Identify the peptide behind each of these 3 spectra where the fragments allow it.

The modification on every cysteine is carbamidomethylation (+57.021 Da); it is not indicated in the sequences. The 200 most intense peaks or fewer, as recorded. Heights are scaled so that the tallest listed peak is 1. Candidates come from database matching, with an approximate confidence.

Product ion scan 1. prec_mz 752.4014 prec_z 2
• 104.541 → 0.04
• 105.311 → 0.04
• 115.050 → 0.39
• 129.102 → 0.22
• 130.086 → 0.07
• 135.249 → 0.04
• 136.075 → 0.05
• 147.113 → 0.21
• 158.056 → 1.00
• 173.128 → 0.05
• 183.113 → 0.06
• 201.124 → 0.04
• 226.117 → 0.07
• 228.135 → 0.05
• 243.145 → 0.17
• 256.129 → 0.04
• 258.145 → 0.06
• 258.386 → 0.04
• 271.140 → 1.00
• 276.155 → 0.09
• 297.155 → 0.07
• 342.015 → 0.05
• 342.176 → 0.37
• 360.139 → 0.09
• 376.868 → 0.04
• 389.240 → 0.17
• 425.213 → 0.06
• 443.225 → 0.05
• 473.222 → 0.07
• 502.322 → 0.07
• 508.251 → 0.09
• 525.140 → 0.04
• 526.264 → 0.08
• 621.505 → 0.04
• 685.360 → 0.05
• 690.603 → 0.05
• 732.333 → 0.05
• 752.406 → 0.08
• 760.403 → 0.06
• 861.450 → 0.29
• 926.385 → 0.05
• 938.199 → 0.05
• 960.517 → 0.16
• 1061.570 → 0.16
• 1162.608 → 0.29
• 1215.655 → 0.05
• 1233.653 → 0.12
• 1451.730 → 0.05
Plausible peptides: {"(+43.01)-NLATTVTEEILEK": 0.90}
Modifications: carbamylation on the N-terminus
Formula: C64H110N16O25
Precursor mass error: +3.6 ppm
Cleavages seen: 11 of 12
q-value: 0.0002
Measured neutral mass: 1502.788 Da
Peak annotations: 129.102 y(1)-H2O | 130.086 y(1)-NH3 | 147.113 y(1) | 158.056 b(1) | 173.128 internal TV-CO | 183.113 internal TV-H2O | 201.124 internal TV | 243.145 a(2) | 258.145 y(2)-H2O | 271.140 b(2) | 276.155 y(2) | 342.176 b(3) | 360.139 internal TEE | 389.240 y(3) | 425.213 b(4)-H2O | 443.225 b(4) | 473.222 internal TEEI | 502.322 y(4) | 526.264 b(5)-H2O | 760.403 y(6) | 861.450 y(7) | 960.517 y(8) | 1061.570 y(9) | 1162.608 y(10) | 1215.655 y(11)-H2O | 1233.653 y(11)

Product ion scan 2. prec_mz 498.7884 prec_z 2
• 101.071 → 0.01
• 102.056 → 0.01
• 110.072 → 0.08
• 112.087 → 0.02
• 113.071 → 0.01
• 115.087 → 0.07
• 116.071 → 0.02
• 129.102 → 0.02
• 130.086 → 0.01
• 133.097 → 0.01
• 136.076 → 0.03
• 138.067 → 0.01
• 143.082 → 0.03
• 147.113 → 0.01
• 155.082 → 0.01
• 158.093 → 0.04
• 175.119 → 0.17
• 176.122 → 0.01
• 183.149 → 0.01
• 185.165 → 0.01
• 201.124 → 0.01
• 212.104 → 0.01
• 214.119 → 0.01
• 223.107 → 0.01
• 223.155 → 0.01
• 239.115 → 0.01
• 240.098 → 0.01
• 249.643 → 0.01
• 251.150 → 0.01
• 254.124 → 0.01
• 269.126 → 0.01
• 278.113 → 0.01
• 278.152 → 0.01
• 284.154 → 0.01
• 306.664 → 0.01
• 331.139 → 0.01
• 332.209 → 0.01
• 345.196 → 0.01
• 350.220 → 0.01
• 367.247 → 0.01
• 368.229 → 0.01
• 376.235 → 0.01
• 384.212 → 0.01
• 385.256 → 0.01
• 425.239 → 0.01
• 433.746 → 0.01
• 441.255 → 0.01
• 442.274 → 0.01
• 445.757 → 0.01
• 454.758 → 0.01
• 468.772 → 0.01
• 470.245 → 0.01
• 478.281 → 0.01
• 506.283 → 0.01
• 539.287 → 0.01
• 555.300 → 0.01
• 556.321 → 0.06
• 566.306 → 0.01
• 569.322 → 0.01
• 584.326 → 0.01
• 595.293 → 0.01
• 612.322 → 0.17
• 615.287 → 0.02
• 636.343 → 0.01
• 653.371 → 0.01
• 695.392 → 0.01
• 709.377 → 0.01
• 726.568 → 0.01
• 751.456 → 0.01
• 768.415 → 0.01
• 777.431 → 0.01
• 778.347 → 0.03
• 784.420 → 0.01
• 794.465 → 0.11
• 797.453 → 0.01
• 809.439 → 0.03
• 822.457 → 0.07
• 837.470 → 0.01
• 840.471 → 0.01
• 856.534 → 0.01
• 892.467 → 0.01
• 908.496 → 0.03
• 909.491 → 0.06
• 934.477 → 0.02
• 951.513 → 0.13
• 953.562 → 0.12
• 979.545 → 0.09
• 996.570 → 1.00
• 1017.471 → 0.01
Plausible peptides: {"(+43.01)-RQGGLGPIR": 0.25}
Measured neutral mass: 995.562 Da
Peak annotations: 101.071 imm Q | 112.087 imm R-NH3 | 158.093 y(1)-NH3 | 175.119 y(1) | 176.122 y(1) iso1 | 278.152 b(5)^2 | 306.664 b(6)^2 | 367.247 y(3)-H2O | 368.229 y(3)-NH3 | 385.256 y(3) | 442.274 y(4) | 555.300 b(5) | 584.326 a(6) | 595.293 b(6)-NH3 | 612.322 b(6) | 709.377 b(7) | 794.465 a(8) | 822.457 b(8) | 996.570 parent

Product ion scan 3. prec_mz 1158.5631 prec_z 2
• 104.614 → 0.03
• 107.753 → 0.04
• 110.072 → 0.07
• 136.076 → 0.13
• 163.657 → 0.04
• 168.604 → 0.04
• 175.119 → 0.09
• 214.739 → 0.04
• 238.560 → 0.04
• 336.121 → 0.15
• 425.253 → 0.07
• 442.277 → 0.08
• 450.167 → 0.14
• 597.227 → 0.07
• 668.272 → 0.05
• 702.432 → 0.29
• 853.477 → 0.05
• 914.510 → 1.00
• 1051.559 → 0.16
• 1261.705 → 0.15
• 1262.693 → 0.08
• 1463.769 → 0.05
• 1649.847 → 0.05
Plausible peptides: {"(+43.01)-AYGDFAWSNPLHPDIFPGLR": 0.40}
Measured neutral mass: 2315.112 Da
Peak annotations: 110.072 imm H | 136.076 imm Y | 175.119 y(1) | 336.121 internal YGD | 425.253 y(4)-NH3 | 442.277 y(4) | 450.167 b(4) | 597.227 b(5) | 668.272 b(6) | 702.432 y(6) | 914.510 y(8) | 1051.559 y(9) | 1261.705 y(11)

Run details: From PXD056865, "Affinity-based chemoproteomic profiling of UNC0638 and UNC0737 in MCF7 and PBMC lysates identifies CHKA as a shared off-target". The specimen is from Homo sapiens. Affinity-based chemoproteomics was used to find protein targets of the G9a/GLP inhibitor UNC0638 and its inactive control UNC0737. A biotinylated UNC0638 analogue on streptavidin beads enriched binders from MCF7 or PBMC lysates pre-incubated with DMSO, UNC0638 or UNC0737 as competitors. The digestion used trypsin. Note that the instrument was Q Exactive. The peak lists were processed by MaxQuant, which moves fragments of known charge to their 1+ m/z.